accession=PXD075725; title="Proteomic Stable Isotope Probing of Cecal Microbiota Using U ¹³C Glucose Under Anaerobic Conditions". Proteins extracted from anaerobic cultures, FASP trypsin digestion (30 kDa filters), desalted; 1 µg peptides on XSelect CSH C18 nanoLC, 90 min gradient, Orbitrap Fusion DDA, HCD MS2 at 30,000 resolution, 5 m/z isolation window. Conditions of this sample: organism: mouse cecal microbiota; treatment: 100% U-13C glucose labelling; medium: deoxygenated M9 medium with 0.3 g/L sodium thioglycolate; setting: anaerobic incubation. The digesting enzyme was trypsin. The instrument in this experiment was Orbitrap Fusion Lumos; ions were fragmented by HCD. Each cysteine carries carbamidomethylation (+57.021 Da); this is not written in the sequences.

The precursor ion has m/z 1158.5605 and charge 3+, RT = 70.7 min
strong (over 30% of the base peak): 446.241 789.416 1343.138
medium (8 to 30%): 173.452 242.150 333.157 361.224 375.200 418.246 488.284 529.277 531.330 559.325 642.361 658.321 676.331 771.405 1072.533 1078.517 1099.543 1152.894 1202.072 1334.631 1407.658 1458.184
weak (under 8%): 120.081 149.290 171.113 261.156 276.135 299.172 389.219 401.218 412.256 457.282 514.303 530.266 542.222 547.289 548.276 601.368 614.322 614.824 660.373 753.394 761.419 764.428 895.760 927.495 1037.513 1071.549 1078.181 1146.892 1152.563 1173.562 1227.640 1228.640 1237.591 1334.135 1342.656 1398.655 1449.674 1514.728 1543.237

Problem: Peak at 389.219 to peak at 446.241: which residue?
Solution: Delta = 57.022; match: glycine (G) (residue mass 57.021).

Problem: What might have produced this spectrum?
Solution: IGAFGLTEPNAGSDAGGTETTALDKGDYYLLNGGK
Match confidence: 0.99
Alternatives: n/a

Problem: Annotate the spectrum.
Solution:
- imm F, 120.08
- b(2), 171.11
- b(3), 242.15
- y(3), 261.16
- internal-GAF, 276.14
- internal-GAFG, 333.16
- a(4), 361.22
- y(4), 375.20
- b(4), 389.22
- a(5), 418.25
- b(5), 446.24
- y(5), 488.28
- a(6), 531.33
- internal-PNAGSD, 542.22
- b(6), 559.33
- y(6), 601.37
- y(11) 2+, 614.32
- y(11) 2+ iso1, 614.82
- b(7)-H2O, 642.36
- b(7), 660.37
- a(8), 761.42
- y(7), 764.43
- b(8)-H2O, 771.41
- b(8), 789.42
- y(8), 927.50
- b(11), 1071.55
- y(21) 2+, 1072.53
- y(32) 3+, 1078.18
- y(32) 3+ iso1, 1078.52
- y(10), 1099.54
- precursor-H2O 3+, 1152.56
- precursor-NH3 3+, 1152.89
- y(23) 2+, 1173.56
- y(24) 2+, 1202.07
- y(11), 1227.64
- y(11) iso1, 1228.64
- y(25) 2+, 1237.59
- y(27)-H2O 2+, 1334.14
- y(27)-NH3 2+, 1334.63
- y(12), 1342.66
- y(27) 2+, 1343.14
- y(28)-H2O 2+, 1398.66
- y(28) 2+, 1407.66
- y(29)-NH3 2+, 1449.67
- y(29) 2+, 1458.18
- y(30) 2+, 1514.73
- y(31) 2+, 1543.24